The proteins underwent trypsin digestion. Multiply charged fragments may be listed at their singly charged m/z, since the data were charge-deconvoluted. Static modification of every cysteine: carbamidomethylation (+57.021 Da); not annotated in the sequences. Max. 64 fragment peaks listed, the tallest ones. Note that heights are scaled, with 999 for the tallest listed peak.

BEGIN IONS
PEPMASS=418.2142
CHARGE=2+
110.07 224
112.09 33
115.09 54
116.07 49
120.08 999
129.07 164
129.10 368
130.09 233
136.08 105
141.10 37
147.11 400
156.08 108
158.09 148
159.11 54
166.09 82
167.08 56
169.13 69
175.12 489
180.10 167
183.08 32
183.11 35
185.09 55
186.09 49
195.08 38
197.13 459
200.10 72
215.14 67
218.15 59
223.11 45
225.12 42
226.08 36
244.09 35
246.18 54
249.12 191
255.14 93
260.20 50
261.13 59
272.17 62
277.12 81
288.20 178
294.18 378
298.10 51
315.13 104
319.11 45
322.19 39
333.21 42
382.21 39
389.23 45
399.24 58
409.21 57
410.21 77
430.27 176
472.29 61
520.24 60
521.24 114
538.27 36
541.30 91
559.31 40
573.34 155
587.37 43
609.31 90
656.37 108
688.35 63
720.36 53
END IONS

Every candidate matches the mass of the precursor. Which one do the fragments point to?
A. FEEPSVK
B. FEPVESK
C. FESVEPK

Option: A; peptide: FEEPSVK.

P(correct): 99%
Marked peaks:
immonium F: 120.08
y1: 147.11
y1-H2O: 129.10
y1-NH3: 130.09
a2: 249.12
y4: 430.27
y5-H2O: 541.30
b2: 277.12
y6: 688.35
prec-H2O^2: 409.21
y2: 246.18
y3: 333.21
y5: 559.31